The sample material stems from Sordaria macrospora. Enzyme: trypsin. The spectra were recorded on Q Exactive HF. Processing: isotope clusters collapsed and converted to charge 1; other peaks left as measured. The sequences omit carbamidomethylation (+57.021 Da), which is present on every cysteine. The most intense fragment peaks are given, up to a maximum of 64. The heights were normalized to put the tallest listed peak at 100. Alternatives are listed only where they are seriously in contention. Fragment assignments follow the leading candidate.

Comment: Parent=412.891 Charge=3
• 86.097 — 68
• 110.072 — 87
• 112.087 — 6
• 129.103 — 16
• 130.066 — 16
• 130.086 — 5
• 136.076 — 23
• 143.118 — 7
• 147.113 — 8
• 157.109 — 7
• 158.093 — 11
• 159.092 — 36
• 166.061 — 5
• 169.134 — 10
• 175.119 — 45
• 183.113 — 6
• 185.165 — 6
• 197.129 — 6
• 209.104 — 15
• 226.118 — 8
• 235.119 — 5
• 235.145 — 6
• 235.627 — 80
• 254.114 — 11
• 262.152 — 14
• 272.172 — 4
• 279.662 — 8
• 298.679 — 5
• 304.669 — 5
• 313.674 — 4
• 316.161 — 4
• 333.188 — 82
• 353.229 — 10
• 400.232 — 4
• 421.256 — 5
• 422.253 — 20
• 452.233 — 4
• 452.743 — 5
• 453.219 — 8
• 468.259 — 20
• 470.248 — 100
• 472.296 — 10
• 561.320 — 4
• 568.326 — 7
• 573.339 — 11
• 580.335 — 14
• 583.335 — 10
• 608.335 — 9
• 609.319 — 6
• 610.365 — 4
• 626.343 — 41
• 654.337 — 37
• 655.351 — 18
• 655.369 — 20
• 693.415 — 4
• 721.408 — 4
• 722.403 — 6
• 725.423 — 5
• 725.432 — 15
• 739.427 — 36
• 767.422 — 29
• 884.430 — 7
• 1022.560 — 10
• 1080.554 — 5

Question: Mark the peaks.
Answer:
86.10  imm L/I
110.07  imm H
112.09  imm R-NH3
157.11  y1-H2O
158.09  y1-NH3
159.09  imm W
169.13  internal PV-CO
175.12  y1
197.13  internal PV
209.10  internal HA
226.12  b4-NH3++
235.63  y4++
262.15  y2
316.16  y3-NH3
333.19  y3
353.23  b3
452.23  y4-H2O
452.74  b7++
453.22  y4-NH3
468.26  b4
470.25  y4
583.34  y5
626.34  a5
654.34  b5
739.43  a6
767.42  b6
884.43  y7
1080.55  y9

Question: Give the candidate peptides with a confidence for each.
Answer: RPVS[Formyl]WIHASR [85%]

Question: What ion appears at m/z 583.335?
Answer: The ion y5 gives the peak at m/z 583.335; it corresponds to the last 5 residues (IHASR), charge 1+.

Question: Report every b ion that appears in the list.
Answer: b3, b4, b5, b6 and b7.